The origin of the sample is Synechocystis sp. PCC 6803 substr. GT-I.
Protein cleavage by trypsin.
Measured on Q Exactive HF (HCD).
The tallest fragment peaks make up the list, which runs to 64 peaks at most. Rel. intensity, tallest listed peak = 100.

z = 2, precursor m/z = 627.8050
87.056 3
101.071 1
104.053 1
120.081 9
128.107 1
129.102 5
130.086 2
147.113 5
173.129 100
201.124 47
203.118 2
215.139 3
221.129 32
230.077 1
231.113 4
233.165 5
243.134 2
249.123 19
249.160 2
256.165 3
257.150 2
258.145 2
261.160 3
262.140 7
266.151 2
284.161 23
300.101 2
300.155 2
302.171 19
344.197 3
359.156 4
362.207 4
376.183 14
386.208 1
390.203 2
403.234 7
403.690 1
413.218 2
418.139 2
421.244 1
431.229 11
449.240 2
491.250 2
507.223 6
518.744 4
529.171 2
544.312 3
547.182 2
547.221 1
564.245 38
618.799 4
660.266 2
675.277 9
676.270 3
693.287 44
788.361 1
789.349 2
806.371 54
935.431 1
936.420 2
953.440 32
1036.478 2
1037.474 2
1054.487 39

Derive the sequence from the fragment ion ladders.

The precursor sits at m/z 627.8050 with charge 2+, so the neutral mass is 1253.595 Da.

y-ion series, C-terminus onward, starting at 19.018 (water plus a proton):
y1 147.113: +128.095 = K
y2 262.140: +115.027 = D
y3 376.183: +114.043 = N
y4 507.223: +131.040 = M
y5 564.245: +57.022 = G
y6 693.287: +129.042 = E
y7 806.371: +113.084 = L/I
y8 953.440: +147.069 = F
y9 1054.487: +101.047 = T
Subtracting the last y ion from MH+: 200.12 = tentatively L/I + S, or T + V, order unknown

Beginning at a proton (1.007), read the b ions from the N-terminus:
b2 201.124: +200.117 = tentatively L/I + S, or T + V, order unknown
b3 302.171: +101.047 = T
b4 449.240: +147.069 = F

Combined: <gap 200.117>TFLEGMNDK. These steps give only the mass of each gap. Any L could be I.

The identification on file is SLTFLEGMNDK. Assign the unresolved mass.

200.117: SL, 200.116 by calculation
The peptide's calculated mass is 1253.596 Da.

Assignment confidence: very strong
Marked peaks:
| m/z | ion |
|---|---|
| 147.113 | y1 |
| 262.140 | y2 |
| 376.183 | y3 |
| 507.223 | y4 |
| 564.245 | y5 |
| 693.287 | y6 |
| 806.371 | y7 |
| 403.690 | y7(2+) |
| 953.440 | y8 |
| 1054.487 | y9 |
| 201.124 | b2 |
| 302.171 | b3 |
| 449.240 | b4 |
| 129.102 | y1-18 |
| 130.086 | y1-17 |
| 359.156 | y3-17 |
| 547.221 | y5-17 |
| 675.277 | y6-18 |
| 788.361 | y7-18 |
| 789.349 | y7-17 |
| 935.431 | y8-18 |
| 936.420 | y8-17 |
| 1036.478 | y9-18 |
| 518.744 | y9-18(2+) |
| 284.161 | b3-18 |
| 431.229 | b4-18 |
| 544.312 | b5-18 |
| 173.129 | a2 |
| 421.244 | a4 |
| 618.799 | p-18(2+) |
| 215.139 | int(LT) |
| 221.129 | int(TF-28) |
| 230.077 | int(ND) |
| 231.113 | int(TF-18) |
| 233.165 | int(FL-28) |
| 243.134 | int(LE) |
| 249.123 | int(TF) |
| 261.160 | int(FL) |
| 300.155 | int(LEG) |
| 344.197 | int(LTF-18) |
| 362.207 | int(LTF) |
| 390.203 | int(FLE) |
| 418.139 | int(GMND) |
| 491.250 | int(TFLE) |
| 87.056 | Imm-N |
| 104.053 | Imm-M |
| 120.081 | Imm-F |
| 1037.474 | y9-18 13C |